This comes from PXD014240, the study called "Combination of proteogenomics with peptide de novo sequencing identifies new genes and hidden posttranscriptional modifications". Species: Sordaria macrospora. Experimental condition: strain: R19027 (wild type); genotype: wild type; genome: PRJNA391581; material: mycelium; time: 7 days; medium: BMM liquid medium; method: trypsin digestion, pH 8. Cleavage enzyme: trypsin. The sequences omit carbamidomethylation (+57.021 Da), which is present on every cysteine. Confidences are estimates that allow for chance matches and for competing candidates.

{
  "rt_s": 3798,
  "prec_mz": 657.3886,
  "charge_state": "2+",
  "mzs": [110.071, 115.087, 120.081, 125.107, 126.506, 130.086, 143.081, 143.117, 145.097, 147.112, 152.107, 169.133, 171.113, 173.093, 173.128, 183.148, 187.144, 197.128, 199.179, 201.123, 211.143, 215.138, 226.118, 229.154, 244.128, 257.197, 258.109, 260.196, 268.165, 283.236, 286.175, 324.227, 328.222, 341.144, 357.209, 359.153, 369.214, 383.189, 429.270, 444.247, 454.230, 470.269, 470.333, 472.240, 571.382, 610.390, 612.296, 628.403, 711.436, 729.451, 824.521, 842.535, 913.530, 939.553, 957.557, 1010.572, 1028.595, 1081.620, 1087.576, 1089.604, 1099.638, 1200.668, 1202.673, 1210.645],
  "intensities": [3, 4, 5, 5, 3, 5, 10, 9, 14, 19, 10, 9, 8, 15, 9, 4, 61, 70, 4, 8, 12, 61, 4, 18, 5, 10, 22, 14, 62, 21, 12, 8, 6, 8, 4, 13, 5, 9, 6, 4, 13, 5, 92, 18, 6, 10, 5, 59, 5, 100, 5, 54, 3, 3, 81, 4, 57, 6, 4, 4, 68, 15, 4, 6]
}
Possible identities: {"LTAADLTGTPLLK": 0.99}
Explained intensity: 85%; Cleavages seen: 11 of 12; Species: Sordaria macrospora
Fragment annotation: 115.087 int(AA-CO), 130.086 y1-NH3, 143.081 int(AA), 145.097 int(TA-CO), 147.112 y1, 173.093 int(TA), 183.148 int(PL-CO), 187.144 a2, 197.128 b2-H2O, 211.143 int(PL), 215.138 b2, 226.118 int(TAA-H2O), 244.128 int(TAA), 258.109 int(AAD), 260.196 y2, 268.165 b3-H2O, 286.175 b3, 324.227 int(PLL), 357.209 b4, 359.153 int(TAAD), 369.214 int(GTPL), 444.247 a5, 454.230 b5-H2O, 470.333 y4, 472.240 b5, 571.382 y5, 610.390 y6-H2O, 628.403 y6, 711.436 y7-H2O, 729.451 y7, 824.521 y8-H2O, 842.535 y8, 939.553 y9-H2O, 957.557 y9, 1010.572 y10-H2O, 1028.595 y10, 1081.620 y11-H2O, 1099.638 y11, 1200.668 y12